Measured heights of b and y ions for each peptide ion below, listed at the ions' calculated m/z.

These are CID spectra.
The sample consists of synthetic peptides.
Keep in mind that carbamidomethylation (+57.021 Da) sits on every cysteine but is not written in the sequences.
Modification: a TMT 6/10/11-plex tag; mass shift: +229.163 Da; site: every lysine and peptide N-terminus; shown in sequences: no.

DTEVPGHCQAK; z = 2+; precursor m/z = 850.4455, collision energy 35
345.197 7 b1
376.276 7 y1
436.734 4 y5²⁺
446.245 3 b2
447.313 6 y2
465.245 1 y6²⁺
483.248 2 b7²⁺
513.771 7 y7²⁺
563.263 3 b8²⁺
575.371 59 y3
627.293 2 b9²⁺
674.356 59 b4
678.351 2 y10²⁺
735.402 14 y4
771.409 3 b5
872.461 6 y5
929.482 6 y6
965.489 9 b7
1026.535 100 y7
1125.604 13 y8
1253.578 3 b9
1254.646 3 y9
1324.615 2 b10
1355.694 5 y10

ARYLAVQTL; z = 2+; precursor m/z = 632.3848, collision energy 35
233.150 7 y2
361.208 1 y3
367.232 1 b4²⁺
402.750 7 b5²⁺
452.284 15 b6²⁺
457.308 3 b2
460.277 7 y4
516.314 100 b7²⁺
566.837 75 b8²⁺
620.372 2 b3
644.398 4 y6
733.456 6 b4
804.493 16 b5
903.561 38 b6
963.562 2 y8
1031.620 33 b7
1132.668 1 b8

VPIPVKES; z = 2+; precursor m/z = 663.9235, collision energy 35
329.239 44 b1
394.739 4 y5²⁺
426.291 1 b2
499.808 2 y7²⁺
539.375 9 b3
546.881 4 b6²⁺
592.350 4 y3
611.402 17 b7²⁺
636.428 33 b4
735.497 2 b5
788.472 22 y5
998.608 100 y7

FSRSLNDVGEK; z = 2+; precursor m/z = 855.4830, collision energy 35
376.276 17 y1
377.239 4 b1
505.318 2 y2
525.282 4 b7²⁺
562.340 11 y3
603.327 2 b9²⁺
620.372 6 b3
661.408 96 y4
667.849 3 b10²⁺
707.404 2 b4
776.435 27 y5
820.488 5 b5
890.478 3 y6
934.531 4 b6
1003.562 1 y7
1049.558 100 b7
1090.594 8 y8
1148.626 7 b8
1205.648 2 b9
1333.727 2 y10
1334.690 19 b10

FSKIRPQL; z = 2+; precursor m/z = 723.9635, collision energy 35
357.213 10 y3
377.239 11 b1
464.271 10 b2
467.810 9 b4²⁺
492.332 7 y6²⁺
513.314 16 y4
535.848 12 y7²⁺
545.860 98 b5²⁺
594.387 14 b6²⁺
626.398 11 y5
658.416 100 b7²⁺
821.529 10 b3
934.613 11 b4
983.656 9 y6
1070.688 28 y7
1090.714 12 b5

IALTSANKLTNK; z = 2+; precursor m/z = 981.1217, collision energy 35
343.254 42 b1
376.276 54 y1
414.291 71 b2
490.319 31 y2
527.375 70 b3
588.379 11 y6²⁺
591.366 51 y3
623.898 8 y7²⁺
628.423 51 b4
629.400 16 b8²⁺
667.414 21 y8²⁺
685.942 22 b9²⁺
704.450 51 y4
715.455 26 b5
717.938 25 y9²⁺
736.466 8 b10²⁺
774.480 35 y10²⁺
786.492 21 b6
793.488 44 b11²⁺
809.998 69 y11²⁺
900.535 21 b7
1061.708 30 y5
1175.751 54 y6
1246.788 41 y7
1257.793 58 b8
1333.820 92 y8
1370.877 53 b9
1434.868 100 y9
1471.925 25 b10
1547.952 45 y10
1585.968 46 b11
1618.989 76 y11